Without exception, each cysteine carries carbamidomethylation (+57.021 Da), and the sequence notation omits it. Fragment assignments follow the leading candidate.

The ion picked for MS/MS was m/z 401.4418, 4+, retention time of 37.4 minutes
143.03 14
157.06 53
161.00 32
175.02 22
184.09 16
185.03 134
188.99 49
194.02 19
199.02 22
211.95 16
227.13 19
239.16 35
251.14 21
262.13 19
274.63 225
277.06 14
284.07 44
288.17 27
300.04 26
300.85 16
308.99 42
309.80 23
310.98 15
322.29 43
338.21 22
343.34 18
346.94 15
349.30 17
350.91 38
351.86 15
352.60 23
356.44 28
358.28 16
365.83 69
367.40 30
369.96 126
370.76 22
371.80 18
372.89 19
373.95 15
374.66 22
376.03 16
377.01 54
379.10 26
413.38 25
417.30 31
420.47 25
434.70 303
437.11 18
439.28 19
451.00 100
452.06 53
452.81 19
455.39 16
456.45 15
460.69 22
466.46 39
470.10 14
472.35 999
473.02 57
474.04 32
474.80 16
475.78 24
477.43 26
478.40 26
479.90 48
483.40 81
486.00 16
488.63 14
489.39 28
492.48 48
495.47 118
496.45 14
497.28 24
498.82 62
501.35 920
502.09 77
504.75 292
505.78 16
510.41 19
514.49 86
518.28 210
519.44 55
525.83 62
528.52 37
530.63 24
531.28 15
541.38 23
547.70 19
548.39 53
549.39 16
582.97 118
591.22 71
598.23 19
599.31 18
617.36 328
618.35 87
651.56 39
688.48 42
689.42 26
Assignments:
y(1)+ +R 175.02
y(2)+ +F 322.29
y(4)+ +PE 548.39
y(4)++ 274.63
y(9)++ 582.97
y(10)+++ +H 434.70
y(11)+++ +I 472.35
y(12)+++ +S 501.35
b(2)+ +TS 188.99
y(6)-H2O++ 369.96
b(8)-H2O++ or y(3)+ 451.00
y(4)+ iso1 549.39
Possible identities: {"TSIHNFM[+15.9949]AHPEFR": "99%"}
Calculated mass: 1601.7409 Da; Error: -1.7 ppm; Observed mass: 1601.738 Da; Residues whose order the peaks leave open: N5-H9, P10-E11

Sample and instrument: Organisms in this study: Mus musculus and Rattus norvegicus. Experimental condition: material: brain membrane fraction; treatment: affinity purification with anti-TAFA2; method: Orbitrap Elite, CID top10. Digest: trypsin. Ion dissociation was performed by CID. Expect fragment mass errors of up to 0.5 m/z.